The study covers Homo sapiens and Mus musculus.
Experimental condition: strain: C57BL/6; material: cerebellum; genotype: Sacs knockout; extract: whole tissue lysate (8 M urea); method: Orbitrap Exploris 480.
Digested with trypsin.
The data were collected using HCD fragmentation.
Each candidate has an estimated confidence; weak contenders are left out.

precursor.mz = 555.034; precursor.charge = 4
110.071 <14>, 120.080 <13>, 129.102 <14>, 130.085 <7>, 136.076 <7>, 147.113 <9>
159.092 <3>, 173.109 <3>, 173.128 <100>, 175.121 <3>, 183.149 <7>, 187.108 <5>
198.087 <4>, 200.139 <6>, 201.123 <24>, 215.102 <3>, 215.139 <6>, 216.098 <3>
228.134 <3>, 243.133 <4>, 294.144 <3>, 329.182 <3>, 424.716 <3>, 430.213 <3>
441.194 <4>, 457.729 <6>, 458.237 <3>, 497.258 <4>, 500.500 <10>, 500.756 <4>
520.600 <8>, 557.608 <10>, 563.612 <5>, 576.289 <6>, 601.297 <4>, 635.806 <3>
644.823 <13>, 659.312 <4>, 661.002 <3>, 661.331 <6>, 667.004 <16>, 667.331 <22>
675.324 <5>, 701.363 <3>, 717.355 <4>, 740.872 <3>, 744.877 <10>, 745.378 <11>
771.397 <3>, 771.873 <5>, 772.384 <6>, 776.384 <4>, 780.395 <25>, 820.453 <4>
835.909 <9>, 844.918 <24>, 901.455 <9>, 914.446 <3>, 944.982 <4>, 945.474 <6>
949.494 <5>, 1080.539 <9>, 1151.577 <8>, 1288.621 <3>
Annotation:
| m/z | ion |
|---|---|
| 147.113 | y1 |
| 820.453 | y7 |
| 949.494 | y8 |
| 1080.539 | y9 |
| 1151.577 | y10 |
| 576.289 | y10++ |
| 1288.621 | y11 |
| 644.823 | y11++ |
| 430.213 | y11+++ |
| 701.363 | y12++ |
| 744.877 | y13++ |
| 780.395 | y14++ |
| 520.600 | y14+++ |
| 844.918 | y15++ |
| 563.612 | y15+++ |
| 901.455 | y16++ |
| 944.982 | y17++ |
| 201.123 | b2 |
| 329.182 | b3 |
| 129.102 | y1-H2O |
| 130.085 | y1-NH3 |
| 635.806 | y11-H2O++ |
| 771.397 | y14-H2O++ |
| 771.873 | y14-NH3++ |
| 835.909 | y15-H2O++ |
| 173.128 | a2 |
| 198.087 | internal QS-H2O |
| 215.139 | internal LE-CO |
| 216.098 | internal QS |
| 243.133 | internal LE |
| 110.071 | imm(H) |
| 745.378 | y13++ iso1 |
Best match: SLQSLEASLHAMESTRESLK (confidence 99%)
PTMs: none; Monoisotopic mass: 2216.1107 Da; Explained intensity: 66%; Backbone bonds with an ion: 13 of 19; Order not shown by the fragments: S1-L2, S14-L19